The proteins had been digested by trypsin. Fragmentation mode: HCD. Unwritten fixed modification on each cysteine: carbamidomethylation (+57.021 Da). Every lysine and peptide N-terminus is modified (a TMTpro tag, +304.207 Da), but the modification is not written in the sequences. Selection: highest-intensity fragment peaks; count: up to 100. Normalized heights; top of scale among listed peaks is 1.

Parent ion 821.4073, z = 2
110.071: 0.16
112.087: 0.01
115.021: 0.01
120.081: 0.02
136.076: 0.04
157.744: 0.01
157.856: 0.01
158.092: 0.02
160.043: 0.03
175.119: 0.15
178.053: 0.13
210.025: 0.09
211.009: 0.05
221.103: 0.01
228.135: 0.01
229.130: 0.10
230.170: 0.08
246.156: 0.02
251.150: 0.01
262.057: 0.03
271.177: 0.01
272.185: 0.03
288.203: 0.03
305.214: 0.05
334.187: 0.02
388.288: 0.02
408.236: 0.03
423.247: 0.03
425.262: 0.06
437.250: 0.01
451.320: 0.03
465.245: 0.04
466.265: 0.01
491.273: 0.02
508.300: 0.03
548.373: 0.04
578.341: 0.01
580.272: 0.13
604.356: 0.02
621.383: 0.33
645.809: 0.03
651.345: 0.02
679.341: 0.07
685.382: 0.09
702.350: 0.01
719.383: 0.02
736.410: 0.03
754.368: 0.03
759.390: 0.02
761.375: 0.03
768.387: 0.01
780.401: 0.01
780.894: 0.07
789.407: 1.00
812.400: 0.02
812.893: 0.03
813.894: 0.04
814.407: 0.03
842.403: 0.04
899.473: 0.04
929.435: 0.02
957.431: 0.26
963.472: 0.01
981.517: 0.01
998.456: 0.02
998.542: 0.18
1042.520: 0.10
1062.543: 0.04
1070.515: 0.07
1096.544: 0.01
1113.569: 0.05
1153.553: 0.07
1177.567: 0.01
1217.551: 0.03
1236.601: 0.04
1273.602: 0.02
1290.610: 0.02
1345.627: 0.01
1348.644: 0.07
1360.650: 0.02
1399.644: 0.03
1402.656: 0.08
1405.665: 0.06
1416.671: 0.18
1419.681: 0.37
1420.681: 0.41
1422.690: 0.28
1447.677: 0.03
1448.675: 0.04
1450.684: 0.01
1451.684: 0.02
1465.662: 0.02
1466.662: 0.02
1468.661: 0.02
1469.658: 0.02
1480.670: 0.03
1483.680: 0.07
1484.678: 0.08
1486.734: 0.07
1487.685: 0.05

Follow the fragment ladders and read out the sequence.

Precursor record: m/z 821.4073 | charge 2+ | neutral mass 1640.800 Da.

y ladder from the C-terminus, baseline water + proton = 19.018:
y1 175.119: +156.101 = R
y2 288.203: +113.084 = L/I
y3 425.262: +137.059 = H
y5 685.382: +260.120 = possibly L/I + M(+15.99), or P + Y (order not shown)
y7 963.472: +278.090 = possibly D + Y, or F + M, or M + M(+15.99) (order not shown)
y8 1062.543: +99.071 = V
y9 1177.567: +115.024 = D
What remains between the final y ion and the whole peptide (MH+)? 464.24 = C(+57.02) with the terminal +304.21

The b series goes from the N-terminus, and its starting value is a proton (1.007):
b1 465.245: +464.238 = C(+57.02) with the terminal +304.21
b2 580.272: +115.027 = D
b3 679.341: +99.069 = V
b4 842.403: +163.062 = Y
b5 957.431: +115.028 = D
b6 1070.515: +113.084 = L/I
b7 1217.551: +147.036 = M(+15.99)
From the end of the b ladder to the whole peptide (MH+, less water): 406.25 = a gap (residues unknown)

So the match is CDVYDIM(ox)HLR, and its mass works out to 1640.798 Da. Telling L from I takes more than these masses.

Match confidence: almost certain, 99%
Labelled peaks: imm. H at 110.071, imm. R-NH3 at 112.087, imm. Y at 136.076, y1-NH3 at 158.092, y1 at 175.119, y2-NH3 at 271.177, y2 at 288.203, whole tag at 305.214, y3-NH3 at 408.236, y3 at 425.262, a1 at 437.250, b1 at 465.245, y4-CH4SO at 508.300, b2 at 580.272, y5-CH4SO at 621.383, a3 at 651.345, b3 at 679.341, y5 at 685.382, y6-CH4SO at 736.410, prec-CH4SO^2 at 789.407, prec-H2O^2 at 812.400, prec-NH3^2 at 812.893, a4 at 814.407, b4 at 842.403, y7-CH4SO at 899.473, a5 at 929.435, b5 at 957.431, y7 at 963.472, y8-CH4SO at 998.542, a6 at 1042.520, y8 at 1062.543, b6 at 1070.515, y9-CH4SO at 1113.569, b7-CH4SO at 1153.553, y9 at 1177.567, b7 at 1217.551, b8-CH4SO at 1290.610